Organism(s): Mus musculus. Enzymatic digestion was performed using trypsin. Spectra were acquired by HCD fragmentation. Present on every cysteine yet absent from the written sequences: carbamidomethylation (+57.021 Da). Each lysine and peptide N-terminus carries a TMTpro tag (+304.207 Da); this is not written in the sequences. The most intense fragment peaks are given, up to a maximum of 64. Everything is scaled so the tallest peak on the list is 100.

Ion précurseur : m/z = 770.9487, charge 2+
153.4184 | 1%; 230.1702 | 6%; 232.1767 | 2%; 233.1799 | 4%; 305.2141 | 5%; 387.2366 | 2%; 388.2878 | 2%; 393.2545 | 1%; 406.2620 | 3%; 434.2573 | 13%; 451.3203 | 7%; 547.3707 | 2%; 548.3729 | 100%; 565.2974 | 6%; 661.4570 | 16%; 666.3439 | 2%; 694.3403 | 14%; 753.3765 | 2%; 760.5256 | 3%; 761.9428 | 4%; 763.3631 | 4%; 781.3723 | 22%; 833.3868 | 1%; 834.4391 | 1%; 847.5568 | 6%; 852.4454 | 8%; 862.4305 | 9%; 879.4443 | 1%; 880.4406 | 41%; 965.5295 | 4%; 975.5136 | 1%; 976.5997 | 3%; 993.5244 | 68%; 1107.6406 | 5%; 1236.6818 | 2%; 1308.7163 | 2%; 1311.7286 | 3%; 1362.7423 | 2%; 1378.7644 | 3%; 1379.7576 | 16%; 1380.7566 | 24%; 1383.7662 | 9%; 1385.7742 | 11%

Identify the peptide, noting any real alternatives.
EMESVIPK
Match probability: 99%

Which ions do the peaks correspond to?
tag ion: 305.21
a1: 406.26
b1: 434.26
y1: 451.32
y2: 548.37
b2: 565.30
y3: 661.46
a3: 666.34
b3: 694.34
a4: 753.38
y4: 760.53
precursor-H2O++: 761.94
b4-H2O: 763.36
b4: 781.37
y5: 847.56
a5: 852.45
b5-H2O: 862.43
b5: 880.44
a6: 965.53
b6-H2O: 975.51
y6: 976.60
b6: 993.52
y7: 1107.64

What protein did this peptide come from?
Oxysterol-binding protein-related protein 1 (Osbpl1a, Q91XL9), residues 862 to 869.

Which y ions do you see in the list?
y1, y2, y3, y4, y5, y6 and y7.